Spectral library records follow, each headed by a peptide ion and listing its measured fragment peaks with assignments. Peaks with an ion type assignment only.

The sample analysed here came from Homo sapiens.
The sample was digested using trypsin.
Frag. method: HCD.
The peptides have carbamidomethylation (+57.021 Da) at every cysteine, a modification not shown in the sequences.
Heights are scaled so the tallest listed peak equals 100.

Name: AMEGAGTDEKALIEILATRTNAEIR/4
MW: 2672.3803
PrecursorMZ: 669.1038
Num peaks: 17
102.056 20 Imm-E
104.053 14 Imm-M
175.090 100 a2+
175.119 41 y1+
203.085 38 b2+
288.203 75 y2+
516.281 14 y9++
572.826 19 y10++
629.370 19 y11++
629.870 19 y11++ isotope
693.890 29 y12++
781.428 18 y22+++
806.969 35 y14++
842.493 57 y15++
906.541 22 y16++
971.056 18 y17++
971.559 25 y17++ isotope
ID confidence: 99%